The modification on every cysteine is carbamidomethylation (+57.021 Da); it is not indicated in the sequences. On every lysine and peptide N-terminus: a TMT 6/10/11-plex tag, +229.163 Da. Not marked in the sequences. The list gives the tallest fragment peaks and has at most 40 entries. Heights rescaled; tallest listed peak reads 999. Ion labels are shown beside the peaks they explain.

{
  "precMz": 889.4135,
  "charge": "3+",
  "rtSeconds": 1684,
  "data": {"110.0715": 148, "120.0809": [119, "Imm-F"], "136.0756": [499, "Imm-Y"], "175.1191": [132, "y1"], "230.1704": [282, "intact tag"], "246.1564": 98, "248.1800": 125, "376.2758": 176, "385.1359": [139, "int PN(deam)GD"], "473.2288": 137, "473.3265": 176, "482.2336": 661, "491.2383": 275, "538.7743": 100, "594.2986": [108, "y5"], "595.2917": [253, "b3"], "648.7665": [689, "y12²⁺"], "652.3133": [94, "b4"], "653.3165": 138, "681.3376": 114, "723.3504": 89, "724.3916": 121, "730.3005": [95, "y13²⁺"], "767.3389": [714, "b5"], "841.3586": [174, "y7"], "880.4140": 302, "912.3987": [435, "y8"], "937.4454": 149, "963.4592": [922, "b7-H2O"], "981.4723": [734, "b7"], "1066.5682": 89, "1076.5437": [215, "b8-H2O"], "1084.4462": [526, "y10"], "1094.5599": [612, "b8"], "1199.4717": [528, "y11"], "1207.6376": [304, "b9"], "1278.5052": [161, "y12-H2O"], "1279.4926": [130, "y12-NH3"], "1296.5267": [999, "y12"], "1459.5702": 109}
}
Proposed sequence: YSDGDLTLIYPN(deam)GDACSSGFQR
Est. probability: 99%
PTMs: deamidation on N12; Elemental formula: C112[13C]4H173N28[15N]O41S; Precursor mass error: +0.7 ppm; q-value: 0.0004; Stretches of unproven order: Y1-D3, L6-T7, G13-D14, C16-S17, S18-Q21

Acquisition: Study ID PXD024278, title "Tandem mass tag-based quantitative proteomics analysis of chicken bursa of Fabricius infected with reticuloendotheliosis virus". organism=Gallus gallus. Sample conditions: strain: specific-pathogen-free chicken; material: bursa of Fabricius; fraction: 5. Proteins were cut into peptides with trypsin. MS instrument: Q Exactive Plus | fragmentation: HCD.